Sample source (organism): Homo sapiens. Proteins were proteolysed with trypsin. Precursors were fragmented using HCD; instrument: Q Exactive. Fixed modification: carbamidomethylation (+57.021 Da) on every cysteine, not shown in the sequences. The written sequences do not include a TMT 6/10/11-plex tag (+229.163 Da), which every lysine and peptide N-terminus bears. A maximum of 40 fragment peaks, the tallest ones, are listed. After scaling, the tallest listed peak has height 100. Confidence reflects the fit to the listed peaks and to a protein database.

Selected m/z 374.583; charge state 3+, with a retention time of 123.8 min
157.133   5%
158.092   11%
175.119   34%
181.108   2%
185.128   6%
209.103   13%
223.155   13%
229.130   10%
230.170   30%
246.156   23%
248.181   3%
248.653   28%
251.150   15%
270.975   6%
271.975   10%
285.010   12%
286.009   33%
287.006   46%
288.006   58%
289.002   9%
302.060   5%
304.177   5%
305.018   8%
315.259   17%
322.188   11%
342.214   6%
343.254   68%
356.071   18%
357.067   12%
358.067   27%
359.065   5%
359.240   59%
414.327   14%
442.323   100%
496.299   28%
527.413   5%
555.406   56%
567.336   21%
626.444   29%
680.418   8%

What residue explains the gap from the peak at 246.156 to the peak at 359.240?
Taking the difference yields 113.084, in agreement with leucine or isoleucine (L/I), residue mass 113.084.

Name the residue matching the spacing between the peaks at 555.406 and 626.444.
That is a gap of 71.038, so it matches alanine (A) (residue mass 71.037).

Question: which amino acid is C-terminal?
R = arginine.

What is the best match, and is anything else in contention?
LVLAHLAR [firm, 99%]

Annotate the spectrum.
y1 at 175.119; y2 at 246.156; y3 at 359.240; y4 at 496.299; y4(2+) at 248.653; y5 at 567.336; y6 at 680.418; b1 at 343.254; b2 at 442.323; b3 at 555.406; b4 at 626.444; y1-NH3 at 158.092; y2-NH3 at 229.130; y3-NH3 at 342.214; a1 at 315.259; a2 at 414.327; a3 at 527.413; int. LA-CO at 157.133; int. AH-CO at 181.108; int. LA at 185.128; int. AH at 209.103; int. HL-CO at 223.155; int. HL at 251.150; int. LAH at 322.188; whole tag at 230.170

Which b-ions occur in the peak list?
b1, b2, b3 and b4.